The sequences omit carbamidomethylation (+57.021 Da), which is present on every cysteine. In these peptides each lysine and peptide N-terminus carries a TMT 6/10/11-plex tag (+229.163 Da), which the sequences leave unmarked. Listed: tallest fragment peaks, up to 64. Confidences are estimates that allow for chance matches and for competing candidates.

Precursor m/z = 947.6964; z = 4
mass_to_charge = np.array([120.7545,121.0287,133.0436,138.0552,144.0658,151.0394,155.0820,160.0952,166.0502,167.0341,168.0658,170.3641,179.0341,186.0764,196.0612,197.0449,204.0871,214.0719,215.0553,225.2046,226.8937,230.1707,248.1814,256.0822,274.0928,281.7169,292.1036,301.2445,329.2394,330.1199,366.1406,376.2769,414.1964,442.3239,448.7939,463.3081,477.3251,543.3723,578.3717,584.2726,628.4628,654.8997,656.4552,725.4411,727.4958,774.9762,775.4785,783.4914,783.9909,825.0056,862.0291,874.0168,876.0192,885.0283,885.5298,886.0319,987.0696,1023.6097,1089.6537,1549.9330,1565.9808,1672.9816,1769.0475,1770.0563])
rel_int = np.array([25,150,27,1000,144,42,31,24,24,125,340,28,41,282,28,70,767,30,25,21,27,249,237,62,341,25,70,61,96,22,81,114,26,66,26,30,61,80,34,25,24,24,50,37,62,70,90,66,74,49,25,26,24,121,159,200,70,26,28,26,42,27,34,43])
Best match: VLTLANFTTK with an N-glycan of about 2222 Da, composition not settled
Conf.: 90%
Precursor neutral mass: 3786.756 Da
Ion assignments: {"ox HexNAc fragment": 138.0552, "ox HexNAc fragment": 144.0658, "ox HexNAc-2H2O": 168.0658, "ox HexNAc-H2O": 186.0764, "ox HexNAc": 204.0871, "whole tag": 230.1707, "ox NeuAc-H2O": 274.0928, "ox NeuAc": 292.1036, "a1": 301.2445, "b1": 329.2394, "ox HexHexNAc": 366.1406, "y1": 376.2769, "b2": 442.3239, "y2": 477.3251, "b3": 543.3723, "y3": 578.3717, "a4": 628.4628, "b4": 656.4552, "y4": 725.4411, "b5": 727.4958, "Y0^2": 783.4914, "Y0^2 M+1": 783.9909, "Y1^2": 885.0283, "Y1^2 M+1": 885.5298, "Y1^2 M+2": 886.0319, "y7": 1023.6097, "b8": 1089.6537, "Y0": 1565.9808, "Y1": 1769.0475, "Y1 M+1": 1770.0563}

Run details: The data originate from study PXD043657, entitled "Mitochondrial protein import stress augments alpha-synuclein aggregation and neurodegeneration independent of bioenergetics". The sample comes from Mus musculus. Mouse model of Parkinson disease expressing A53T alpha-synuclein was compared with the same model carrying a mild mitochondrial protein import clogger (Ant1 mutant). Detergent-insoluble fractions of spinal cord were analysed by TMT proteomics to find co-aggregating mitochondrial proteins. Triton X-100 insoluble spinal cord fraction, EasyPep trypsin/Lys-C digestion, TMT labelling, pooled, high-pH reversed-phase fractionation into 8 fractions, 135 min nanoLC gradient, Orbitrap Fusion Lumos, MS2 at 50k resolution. Experimental condition: material: spinal cord, Triton X-100 insoluble fraction; extract: 0.5% Triton X-100 insoluble fraction. Digested with trypsin. These spectra were measured on Orbitrap Fusion Lumos.